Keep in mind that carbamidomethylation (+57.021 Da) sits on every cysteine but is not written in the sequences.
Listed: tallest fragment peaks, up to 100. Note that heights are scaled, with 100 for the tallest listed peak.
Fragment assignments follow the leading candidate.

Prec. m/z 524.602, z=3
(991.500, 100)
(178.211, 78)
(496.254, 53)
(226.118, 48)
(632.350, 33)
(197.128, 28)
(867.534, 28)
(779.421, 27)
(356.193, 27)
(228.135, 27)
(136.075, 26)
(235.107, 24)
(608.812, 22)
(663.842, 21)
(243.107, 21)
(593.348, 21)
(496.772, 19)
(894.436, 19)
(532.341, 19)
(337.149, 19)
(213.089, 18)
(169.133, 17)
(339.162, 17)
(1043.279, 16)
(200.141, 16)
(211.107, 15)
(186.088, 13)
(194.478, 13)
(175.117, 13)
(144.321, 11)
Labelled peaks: y1 +R 175.117, y4 +TK[+114.0429]N 632.350, y5 +F 779.421, y6 +D 894.436, y7 +P 991.500, y7^2 496.254, y9^2 +PQ 608.812, b2 +LN 228.135, b3 +Q 356.193, y10-18^2 663.842, b2-17 211.107, b3-17 339.162, a2 200.141, PD internal 213.089, QP internal 226.118
Ranked matches:
1. LNQPQPDFTK[+114.0429]NR [very high, 99%]
Modifications: a diglycine remnant of ubiquitin on K10
Calculated mass: 1570.7852 Da
Cleavages seen: 7 of 11
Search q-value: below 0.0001
Protein: Unconventional myosin-Id (MYO1D, O94832)
Measured neutral mass: 1570.784 Da

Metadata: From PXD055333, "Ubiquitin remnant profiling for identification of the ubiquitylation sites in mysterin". Derived from Homo sapiens. Sample conditions: strain: HEK293T; material: cells; genotype: mysterin RING finger mutant (H4014N) overexpression; extract: K-ε-GG ubiquitin remnant peptide enrichment. The proteins had been digested by trypsin. How were the spectra acquired? On Orbitrap Fusion Lumos, using HCD.